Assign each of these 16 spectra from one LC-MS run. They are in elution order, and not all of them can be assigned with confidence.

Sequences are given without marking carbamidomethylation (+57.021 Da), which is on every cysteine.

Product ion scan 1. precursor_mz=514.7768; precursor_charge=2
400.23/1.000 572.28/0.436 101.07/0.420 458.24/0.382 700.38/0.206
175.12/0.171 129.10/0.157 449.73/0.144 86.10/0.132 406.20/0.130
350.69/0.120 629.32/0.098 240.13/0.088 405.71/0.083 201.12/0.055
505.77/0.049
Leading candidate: LSQKGDPAGR - probable
Elemental formula: C42H73N15O15 | Calculated monoisotopic mass: 1027.5411 Da | Precursor mass error: -2.0 ppm | Bond coverage: 6 of 9 | Protein match: RNA polymerase sigma factor RpoS (rpoS, Q88ME8) | Stretches of unproven order: G5-D6, P7-G9
Peak labels:
| m/z | ion |
|---|---|
| 86.10 | imm. L/I |
| 101.07 | imm. Q |
| 175.12 | y1 |
| 201.12 | b2 |
| 350.69 | y7++ |
| 400.23 | y4 |
| 405.71 | y8-H2O++ |
| 406.20 | y8-NH3++ |
| 458.24 | y9++ |
| 505.77 | prec-H2O++ |
| 572.28 | y6 |
| 629.32 | b6 |
| 700.38 | y7 |

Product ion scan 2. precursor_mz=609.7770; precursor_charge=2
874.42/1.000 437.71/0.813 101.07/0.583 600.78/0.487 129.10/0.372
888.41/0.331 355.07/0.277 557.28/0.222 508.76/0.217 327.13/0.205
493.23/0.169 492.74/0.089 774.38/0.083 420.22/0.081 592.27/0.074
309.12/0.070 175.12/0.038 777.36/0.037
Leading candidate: ESQPGYHSTGR - probable
Elemental formula: C50H75N17O19 | Calculated monoisotopic mass: 1217.5425 Da | Precursor mass error: -2.5 ppm | Bond coverage: 5 of 10 | Protein match: Catabolic D-arginine dehydrogenase, FAD-dependent (dauA, Q88KP4) | Stretches of unproven order: E1-Q3, G5-Y6, S8-G10
Peak labels:
| m/z | ion |
|---|---|
| 101.07 | imm. Q |
| 175.12 | y1 |
| 327.13 | b3-H2O |
| 420.22 | y4 |
| 437.71 | y8++ |
| 492.74 | y9-H2O++ |
| 493.23 | y9-NH3++ |
| 557.28 | y5 |
| 600.78 | prec-H2O++ |
| 777.36 | y7 |
| 874.42 | y8 |

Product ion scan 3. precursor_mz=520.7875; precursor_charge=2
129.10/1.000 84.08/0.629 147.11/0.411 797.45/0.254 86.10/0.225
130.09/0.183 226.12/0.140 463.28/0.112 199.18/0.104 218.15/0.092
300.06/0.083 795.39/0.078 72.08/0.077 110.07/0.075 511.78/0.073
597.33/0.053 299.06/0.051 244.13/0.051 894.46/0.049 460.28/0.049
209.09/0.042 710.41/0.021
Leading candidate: DKSLHALEK - probable
Elemental formula: C45H77N13O15 | Calculated monoisotopic mass: 1039.5662 Da | Precursor mass error: -5.5 ppm | Bond coverage: 6 of 8 | Protein match: 4-guanidinobutyraldehyde dehydrogenase (kauB, Q88CA3) | Stretches of unproven order: A6-E8
Peak labels:
| m/z | ion |
|---|---|
| 84.08 | imm. K-NH3 |
| 86.10 | imm. L/I |
| 110.07 | imm. H |
| 129.10 | y1-H2O |
| 130.09 | y1-NH3 |
| 147.11 | y1 |
| 226.12 | b2-H2O |
| 244.13 | b2 |
| 460.28 | y4 |
| 463.28 | y8++ |
| 597.33 | y5 |
| 710.41 | y6 |
| 797.45 | y7 |
| 894.46 | b8 |

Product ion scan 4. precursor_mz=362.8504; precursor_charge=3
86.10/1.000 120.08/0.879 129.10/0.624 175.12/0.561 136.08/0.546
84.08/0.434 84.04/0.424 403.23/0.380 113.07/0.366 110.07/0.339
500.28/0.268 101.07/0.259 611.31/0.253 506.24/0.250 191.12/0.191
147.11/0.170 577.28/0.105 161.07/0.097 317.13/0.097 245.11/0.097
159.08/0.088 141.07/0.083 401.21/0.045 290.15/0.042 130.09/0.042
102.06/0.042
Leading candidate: KCSGPGPLDR - uncertain; GREPM[+15.9949]PLDR - outside chance; GMQAAQVRPE - outside chance
More than one peptide fits the precursor and some of the fragments.
Peak labels (first sequence):
| m/z | ion |
|---|---|
| 84.08 | imm. K-NH3 |
| 86.10 | imm. L/I |
| 175.12 | y1 |
| 290.15 | y2 |
| 403.23 | y3 |
| 500.28 | y4 |

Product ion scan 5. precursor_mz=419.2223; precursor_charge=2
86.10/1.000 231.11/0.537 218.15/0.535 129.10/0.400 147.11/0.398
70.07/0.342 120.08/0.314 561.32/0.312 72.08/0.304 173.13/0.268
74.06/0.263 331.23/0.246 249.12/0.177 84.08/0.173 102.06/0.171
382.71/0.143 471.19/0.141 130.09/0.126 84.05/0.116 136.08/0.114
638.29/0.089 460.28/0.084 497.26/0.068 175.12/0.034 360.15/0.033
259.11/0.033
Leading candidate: EFTEIAK - probable
Elemental formula: C38H60N8O13 | Calculated monoisotopic mass: 836.4280 Da | Precursor mass error: +2.5 ppm | Bond coverage: 5 of 6 | Protein match: Probable periplasmic serine endoprotease DegP-like (Pput_4291, A5W8F5) | Stretches of unproven order: E1-F2
Peak labels:
| m/z | ion |
|---|---|
| 74.06 | imm. T |
| 84.05 | imm. E-H2O |
| 84.08 | imm. K-NH3 |
| 86.10 | imm. L/I |
| 102.06 | a1 |
| 120.08 | imm. F |
| 129.10 | y1-H2O |
| 130.09 | y1-NH3 |
| 147.11 | y1 |
| 218.15 | y2 |
| 249.12 | a2 |
| 259.11 | b2-H2O |
| 331.23 | y3 |
| 360.15 | b3-H2O |
| 460.28 | y4 |
| 561.32 | y5 |

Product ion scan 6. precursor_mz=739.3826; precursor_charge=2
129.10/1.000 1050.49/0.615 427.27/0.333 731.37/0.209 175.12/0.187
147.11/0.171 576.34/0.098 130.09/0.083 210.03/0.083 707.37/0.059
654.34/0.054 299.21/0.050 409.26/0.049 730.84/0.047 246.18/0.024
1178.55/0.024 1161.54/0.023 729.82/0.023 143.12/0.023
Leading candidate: no confident match

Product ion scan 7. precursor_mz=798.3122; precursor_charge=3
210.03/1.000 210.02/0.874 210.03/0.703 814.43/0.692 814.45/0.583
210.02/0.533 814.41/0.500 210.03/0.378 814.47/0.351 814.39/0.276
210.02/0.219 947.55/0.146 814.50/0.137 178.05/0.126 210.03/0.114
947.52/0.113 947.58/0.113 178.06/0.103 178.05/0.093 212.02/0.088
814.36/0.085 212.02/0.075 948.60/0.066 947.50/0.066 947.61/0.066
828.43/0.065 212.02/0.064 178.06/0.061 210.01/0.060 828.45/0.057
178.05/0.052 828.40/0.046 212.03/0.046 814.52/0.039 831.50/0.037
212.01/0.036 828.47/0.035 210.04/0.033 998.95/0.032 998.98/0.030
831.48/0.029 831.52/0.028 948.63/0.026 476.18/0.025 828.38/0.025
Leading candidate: unidentified

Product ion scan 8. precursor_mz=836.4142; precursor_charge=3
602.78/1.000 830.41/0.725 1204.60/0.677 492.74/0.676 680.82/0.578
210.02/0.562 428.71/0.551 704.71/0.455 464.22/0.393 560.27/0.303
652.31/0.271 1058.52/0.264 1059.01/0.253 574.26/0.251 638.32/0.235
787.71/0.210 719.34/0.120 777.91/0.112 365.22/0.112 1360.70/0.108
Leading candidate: QRGTEFHAGYGVGMGKDHTLFAK - probable
Elemental formula: C111H167N33O32S | Calculated monoisotopic mass: 2506.2176 Da | Precursor mass error: +1.3 ppm | Bond coverage: 9 of 22 | Protein match: Large ribosomal subunit protein bL27 (rpmA, Q88Q09) | Stretches of unproven order: Q1-F6, M14-L20, F21-K23
Peak labels:
| m/z | ion |
|---|---|
| 365.22 | y3 |
| 428.71 | b7++ |
| 464.22 | b8++ |
| 492.74 | b9++ |
| 574.26 | b10++ |
| 602.78 | b11++ |
| 652.31 | b12++ |
| 680.82 | b13++ |
| 719.34 | b6 |
| 830.41 | prec-H2O+++ |
| 1204.60 | y11 |
| 1360.70 | y13 |

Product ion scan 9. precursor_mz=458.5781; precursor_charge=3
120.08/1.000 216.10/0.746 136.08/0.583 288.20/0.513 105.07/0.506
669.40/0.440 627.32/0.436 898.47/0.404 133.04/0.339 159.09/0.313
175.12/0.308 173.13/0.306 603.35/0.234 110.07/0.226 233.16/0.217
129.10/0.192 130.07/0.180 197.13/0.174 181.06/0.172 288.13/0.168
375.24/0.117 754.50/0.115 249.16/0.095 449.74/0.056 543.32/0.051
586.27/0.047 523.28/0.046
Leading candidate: SQLFSAISHDLR - probable
Elemental formula: C60H96N18O19 | Calculated monoisotopic mass: 1372.7099 Da | Precursor mass error: +1.9 ppm | Bond coverage: 6 of 11 | Protein match: histidine kinase (PP_1013, Q88P40) | Stretches of unproven order: S1-Q2, S5-I7, S8-D10
Peak labels:
| m/z | ion |
|---|---|
| 110.07 | imm. H |
| 120.08 | imm. F |
| 175.12 | y1 |
| 216.10 | b2 |
| 288.20 | y2 |
| 449.74 | y8++ |
| 523.28 | y9++ |
| 627.32 | y5 |
| 898.47 | y8 |

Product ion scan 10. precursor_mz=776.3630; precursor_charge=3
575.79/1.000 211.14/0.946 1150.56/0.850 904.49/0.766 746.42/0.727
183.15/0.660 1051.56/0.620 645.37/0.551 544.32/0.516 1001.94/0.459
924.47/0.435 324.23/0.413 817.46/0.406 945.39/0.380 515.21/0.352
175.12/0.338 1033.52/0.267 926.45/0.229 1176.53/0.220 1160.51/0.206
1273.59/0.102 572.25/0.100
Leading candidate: unassigned
Some peaks fit a peptide that may have been co-isolated: ECENREQTLLFSATTGGAALR [z=3] - y1 175.12, y6 544.32, y7 645.37, y8 746.42, y9 817.46, y10 904.49, y11 1051.56, b10 1273.59

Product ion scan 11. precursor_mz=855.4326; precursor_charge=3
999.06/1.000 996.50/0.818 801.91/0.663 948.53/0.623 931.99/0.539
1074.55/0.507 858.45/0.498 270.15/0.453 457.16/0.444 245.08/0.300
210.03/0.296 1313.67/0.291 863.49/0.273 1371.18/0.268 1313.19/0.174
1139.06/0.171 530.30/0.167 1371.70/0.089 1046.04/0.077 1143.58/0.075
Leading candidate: SSIEGVEFICANTDAQALKNIGAR - probable
Elemental formula: C108H178N32O38S | Calculated monoisotopic mass: 2563.2701 Da | Precursor mass error: +2.3 ppm | Bond coverage: 8 of 23 | Protein match: Cell division protein FtsZ (ftsZ, Q59692) | Stretches of unproven order: S1-I3, C10-K19, N20-R24
Peak labels:
| m/z | ion |
|---|---|
| 270.15 | b3-H2O |
| 530.30 | y5 |
| 801.91 | y15++ |
| 858.45 | y16++ |
| 931.99 | y17++ |
| 996.50 | y18++ |
| 1046.04 | y19++ |
| 1074.55 | y20++ |
| 1139.06 | y21++ |

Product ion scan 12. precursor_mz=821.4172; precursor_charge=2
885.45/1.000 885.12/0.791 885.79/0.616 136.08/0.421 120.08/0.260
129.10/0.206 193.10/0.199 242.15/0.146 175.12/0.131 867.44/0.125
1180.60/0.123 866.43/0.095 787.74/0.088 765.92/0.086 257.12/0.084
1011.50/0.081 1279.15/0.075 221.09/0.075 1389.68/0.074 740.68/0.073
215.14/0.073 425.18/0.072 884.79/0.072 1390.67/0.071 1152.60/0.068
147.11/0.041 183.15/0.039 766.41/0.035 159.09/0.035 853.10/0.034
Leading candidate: unassigned

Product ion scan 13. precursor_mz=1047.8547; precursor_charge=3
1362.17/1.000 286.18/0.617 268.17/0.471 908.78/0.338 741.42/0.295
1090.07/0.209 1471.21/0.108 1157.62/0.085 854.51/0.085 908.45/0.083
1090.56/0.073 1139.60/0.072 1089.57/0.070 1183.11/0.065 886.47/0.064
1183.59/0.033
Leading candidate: unidentified

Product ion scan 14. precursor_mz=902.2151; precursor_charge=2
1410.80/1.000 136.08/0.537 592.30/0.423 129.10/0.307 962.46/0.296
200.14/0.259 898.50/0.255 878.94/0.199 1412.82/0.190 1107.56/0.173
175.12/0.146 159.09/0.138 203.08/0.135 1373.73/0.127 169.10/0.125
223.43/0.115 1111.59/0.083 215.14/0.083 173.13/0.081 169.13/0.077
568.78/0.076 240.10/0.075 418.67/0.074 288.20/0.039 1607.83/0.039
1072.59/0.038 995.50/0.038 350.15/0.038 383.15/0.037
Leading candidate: not identified

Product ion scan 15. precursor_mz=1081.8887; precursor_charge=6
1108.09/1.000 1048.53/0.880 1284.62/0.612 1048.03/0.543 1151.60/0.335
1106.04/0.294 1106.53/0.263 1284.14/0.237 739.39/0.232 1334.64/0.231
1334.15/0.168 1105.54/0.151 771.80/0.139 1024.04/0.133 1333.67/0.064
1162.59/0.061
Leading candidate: unidentified

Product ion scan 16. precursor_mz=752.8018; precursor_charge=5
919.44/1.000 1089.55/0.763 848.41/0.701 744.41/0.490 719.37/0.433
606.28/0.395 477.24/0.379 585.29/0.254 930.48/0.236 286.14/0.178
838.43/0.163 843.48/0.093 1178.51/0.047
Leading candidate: unassigned

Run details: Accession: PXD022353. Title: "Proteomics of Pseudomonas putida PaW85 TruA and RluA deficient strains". Taxonomy: Pseudomonas putida KT2440. Protein cleavage by trypsin. Data acquired on LTQ Orbitrap XL.